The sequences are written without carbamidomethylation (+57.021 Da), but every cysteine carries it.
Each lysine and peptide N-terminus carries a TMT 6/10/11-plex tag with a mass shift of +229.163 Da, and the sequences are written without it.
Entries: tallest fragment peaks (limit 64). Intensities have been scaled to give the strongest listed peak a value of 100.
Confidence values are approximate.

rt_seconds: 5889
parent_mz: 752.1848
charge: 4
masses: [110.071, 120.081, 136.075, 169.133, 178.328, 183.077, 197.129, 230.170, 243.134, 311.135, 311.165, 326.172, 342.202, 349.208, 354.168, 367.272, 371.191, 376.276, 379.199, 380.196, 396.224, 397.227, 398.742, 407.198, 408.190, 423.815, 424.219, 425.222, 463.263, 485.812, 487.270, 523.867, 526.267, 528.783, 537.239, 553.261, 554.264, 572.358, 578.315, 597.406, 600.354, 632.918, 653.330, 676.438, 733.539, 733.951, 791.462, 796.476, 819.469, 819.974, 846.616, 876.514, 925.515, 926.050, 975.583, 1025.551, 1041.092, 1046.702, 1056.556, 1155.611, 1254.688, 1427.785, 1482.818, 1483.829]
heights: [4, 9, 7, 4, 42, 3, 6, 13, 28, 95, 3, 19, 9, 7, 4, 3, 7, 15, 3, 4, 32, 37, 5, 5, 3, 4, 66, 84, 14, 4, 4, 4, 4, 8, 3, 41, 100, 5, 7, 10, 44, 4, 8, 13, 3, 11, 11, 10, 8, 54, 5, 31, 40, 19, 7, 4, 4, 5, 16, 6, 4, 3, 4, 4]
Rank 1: AEGIPVEMVVIGDDSAFTVLKK [0.99]
Mods: only the fixed ones
Molecular formula: C128[13C]12H232N27[15N]3O39S
Intensity explained: 35%
Cleavages seen: 17 of 21
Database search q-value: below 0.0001
Protein match: Triokinase/FMN cyclase (TKFC, Q3LXA3)
Location: 127-148
Observed mass: 3004.710 Da
What each peak is:
120.081 → Imm-F
230.170 → whole tag
326.172 → internal PVE
367.272 → y2++
376.276 → y1
423.815 → y3++
487.270 → b3
523.867 → y5++
572.358 → a4
597.406 → y6++
600.354 → b4
632.918 → y7++
676.438 → y8++
733.539 → y2
733.951 → y9++
791.462 → y10++
796.476 → b6
819.974 → y11++
846.616 → y3
876.514 → y12++
925.515 → b7
926.050 → y13++
975.583 → y14++
1041.092 → y15++
1056.556 → b8
1155.611 → b9
1254.688 → b10

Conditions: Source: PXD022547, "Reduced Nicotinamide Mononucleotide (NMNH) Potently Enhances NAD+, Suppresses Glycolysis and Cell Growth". Species sampled: Homo sapiens. Sample details: material: cultured cells. Protein cleavage by trypsin. Tandem mass spectra were obtained on Orbitrap Fusion Lumos by means of HCD fragmentation.